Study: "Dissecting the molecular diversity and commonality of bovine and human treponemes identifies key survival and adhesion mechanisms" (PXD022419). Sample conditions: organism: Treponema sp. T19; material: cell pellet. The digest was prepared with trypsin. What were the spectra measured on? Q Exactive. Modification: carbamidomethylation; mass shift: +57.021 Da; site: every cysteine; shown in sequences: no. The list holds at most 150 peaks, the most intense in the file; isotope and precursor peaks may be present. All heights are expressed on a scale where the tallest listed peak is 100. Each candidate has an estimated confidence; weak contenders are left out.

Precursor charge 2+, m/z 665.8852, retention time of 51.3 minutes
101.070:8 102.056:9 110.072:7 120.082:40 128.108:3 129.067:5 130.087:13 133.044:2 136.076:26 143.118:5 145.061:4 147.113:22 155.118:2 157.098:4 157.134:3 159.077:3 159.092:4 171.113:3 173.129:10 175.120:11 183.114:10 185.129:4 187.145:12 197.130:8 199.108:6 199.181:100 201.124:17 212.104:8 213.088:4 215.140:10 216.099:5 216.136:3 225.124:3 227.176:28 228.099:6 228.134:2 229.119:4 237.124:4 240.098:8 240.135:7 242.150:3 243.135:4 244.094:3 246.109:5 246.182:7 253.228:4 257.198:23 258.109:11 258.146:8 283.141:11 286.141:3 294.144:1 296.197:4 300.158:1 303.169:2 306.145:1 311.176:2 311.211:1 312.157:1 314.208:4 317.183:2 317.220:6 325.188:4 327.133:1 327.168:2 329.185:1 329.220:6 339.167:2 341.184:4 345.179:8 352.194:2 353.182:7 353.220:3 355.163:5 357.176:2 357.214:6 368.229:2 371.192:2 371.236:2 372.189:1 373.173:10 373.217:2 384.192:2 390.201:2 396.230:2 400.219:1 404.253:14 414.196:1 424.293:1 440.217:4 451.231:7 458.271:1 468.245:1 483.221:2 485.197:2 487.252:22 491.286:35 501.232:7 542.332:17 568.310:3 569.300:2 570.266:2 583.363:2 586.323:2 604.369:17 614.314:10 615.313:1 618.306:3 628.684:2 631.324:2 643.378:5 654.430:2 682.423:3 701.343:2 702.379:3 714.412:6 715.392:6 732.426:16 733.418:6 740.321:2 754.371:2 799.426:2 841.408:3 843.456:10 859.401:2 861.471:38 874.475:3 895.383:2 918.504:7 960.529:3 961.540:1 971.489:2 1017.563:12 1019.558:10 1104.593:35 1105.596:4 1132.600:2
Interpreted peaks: 147.113 is y1+ | 246.182 is y2+ | 317.220 is y3+ | 404.253 is y4+ | 491.286 is y5+ | 604.369 is y6+ | 732.426 is y7+ | 861.471 is y8+ | 1017.563 is y10+ | 1104.593 is y11+ | 227.176 is b2+ | 314.208 is b3+ | 130.087 is y1-NH3+ | 714.412 is y7-H2O+ | 843.456 is y8-H2O+ | 296.197 is b3-H2O+ | 353.220 is b4-H2O+ | 199.181 is a2+ | 143.118 is internal AV-CO | 145.061 is internal SG | 157.098 is internal GV | 159.077 is internal SA | 171.113 is internal AV | 173.129 is internal LS-CO | 183.114 is internal LS-H2O | 201.124 is internal LS | 228.099 is internal SSA-H2O | 229.119 is internal VE | 240.098 is internal EQ-H2O | 240.135 is internal LSG-H2O | 242.150 is internal QI | 246.109 is internal SSA | 258.109 is internal EQ | 258.146 is internal LSG | 286.141 is internal GVE | 329.185 is internal QIS | 339.167 is internal VEQ-H2O | 345.179 is internal SSAV | 353.182 is internal EQI-H2O | 357.176 is internal VEQ | 357.214 is internal LSGV | 371.192 is internal EQI | 373.173 is internal SGVE | 101.070 is immonium Q | 102.056 is immonium E | 1105.596 is y11+ isotope
Peptide: LLSGVEQISSAVK
Assignment confidence: high, 99%
Calculated monoisotopic mass: 1329.7504 Da
Error: +4.1 ppm
Matched intensity: 56%